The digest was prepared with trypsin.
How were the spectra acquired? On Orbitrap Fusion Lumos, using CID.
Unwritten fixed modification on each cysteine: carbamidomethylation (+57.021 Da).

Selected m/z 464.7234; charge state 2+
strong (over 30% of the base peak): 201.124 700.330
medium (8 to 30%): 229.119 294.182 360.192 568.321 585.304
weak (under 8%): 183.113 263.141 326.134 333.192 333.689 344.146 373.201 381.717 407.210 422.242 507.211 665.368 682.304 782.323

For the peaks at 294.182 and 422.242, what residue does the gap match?
Delta = 128.060; match: glutamine (Q) (residue mass 128.059).

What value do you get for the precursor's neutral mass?
927.432 Da. Working: subtract the proton mass 1.00728 from the m/z, then multiply by 2.

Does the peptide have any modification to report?
Modifications to report: none.

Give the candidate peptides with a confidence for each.
DLDYQFK
Assignment confidence: almost certain, 99%

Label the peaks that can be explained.
y(2) (294.18); y(3) (422.24); y(4) (585.30); y(5) (700.33); y(6)^2 (407.21); b(2) (229.12); b(3) (344.15); b(4) (507.21); b(3)-H2O (326.13); a(2) (201.12)

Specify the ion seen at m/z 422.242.
Peak m/z 422.242 -> y(3): the last 3 residues (QFK), charge 1+.

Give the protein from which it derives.
Serine-repeat antigen protein 6 (SERA6, Q9TY96), residues 410 to 416.